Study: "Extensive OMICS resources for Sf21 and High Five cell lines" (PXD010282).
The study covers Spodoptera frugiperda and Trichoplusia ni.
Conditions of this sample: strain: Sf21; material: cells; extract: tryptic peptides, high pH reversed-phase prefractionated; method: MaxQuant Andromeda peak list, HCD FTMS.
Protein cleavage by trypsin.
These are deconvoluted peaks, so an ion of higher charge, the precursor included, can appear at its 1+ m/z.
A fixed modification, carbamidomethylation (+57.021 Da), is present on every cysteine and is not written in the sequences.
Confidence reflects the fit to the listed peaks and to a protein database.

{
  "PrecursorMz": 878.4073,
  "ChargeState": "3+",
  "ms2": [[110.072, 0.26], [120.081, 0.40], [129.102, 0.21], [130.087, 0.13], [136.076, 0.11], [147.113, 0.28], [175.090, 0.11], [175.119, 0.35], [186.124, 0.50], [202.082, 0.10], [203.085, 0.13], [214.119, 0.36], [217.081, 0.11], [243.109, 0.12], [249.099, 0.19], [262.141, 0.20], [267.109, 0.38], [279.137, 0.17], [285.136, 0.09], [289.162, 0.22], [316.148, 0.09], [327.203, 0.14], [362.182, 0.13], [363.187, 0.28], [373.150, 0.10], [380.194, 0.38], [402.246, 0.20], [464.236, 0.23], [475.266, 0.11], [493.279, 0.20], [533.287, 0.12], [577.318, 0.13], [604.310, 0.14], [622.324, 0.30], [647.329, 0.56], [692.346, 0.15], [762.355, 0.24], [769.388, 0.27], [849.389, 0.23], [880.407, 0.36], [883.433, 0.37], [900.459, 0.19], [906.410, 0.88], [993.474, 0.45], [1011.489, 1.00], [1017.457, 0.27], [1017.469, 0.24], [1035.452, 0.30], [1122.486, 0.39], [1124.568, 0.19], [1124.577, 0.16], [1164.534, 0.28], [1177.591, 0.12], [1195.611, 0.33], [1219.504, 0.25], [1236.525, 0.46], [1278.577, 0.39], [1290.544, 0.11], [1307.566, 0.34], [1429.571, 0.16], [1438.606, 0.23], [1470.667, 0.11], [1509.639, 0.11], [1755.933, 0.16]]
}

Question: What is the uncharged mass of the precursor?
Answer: Taking the proton mass 1.00728 off the m/z and then multiplying by 3 gives 2632.200 Da.

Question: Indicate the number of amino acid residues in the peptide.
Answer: 23 residues long.

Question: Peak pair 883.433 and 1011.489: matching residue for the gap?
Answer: Between the peaks lies a gap of 128.056, matching glutamine (Q), for which the residue mass is 128.059.

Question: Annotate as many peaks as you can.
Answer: {"110.072": "imm(H)", "120.081": "imm(F)", "175.090": "int(AM-CO)", "175.119": "y1", "202.082": "int(NS)", "203.085": "int(AM)", "217.081": "int(SE)", "243.109": "int(NQ)", "249.099": "b2-H2O", "267.109": "b2", "289.162": "y2", "362.182": "b3-H2O", "380.194": "b3", "402.246": "y3", "475.266": "b4-H2O", "493.279": "b4", "533.287": "y4", "604.310": "b5-H2O", "622.324": "b5", "647.329": "y5", "762.355": "y6", "769.388": "b6", "849.389": "y7", "883.433": "b7", "906.410": "y8", "993.474": "b8-H2O", "1011.489": "b8", "1035.452": "y9", "1122.486": "y10", "1124.577": "b9", "1177.591": "b10-H2O", "1195.611": "b10", "1219.504": "y11-NH3", "1236.525": "y11", "1290.544": "y12-NH3", "1307.566": "y12", "1438.606": "y13", "1509.639": "y14"}

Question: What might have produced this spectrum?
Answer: EHLIEFNQLAMANSEGSDNMLNR
Estimated probability: 99%

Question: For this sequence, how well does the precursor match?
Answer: The deviation from the calculated m/z of 878.4076 is -0.3 ppm.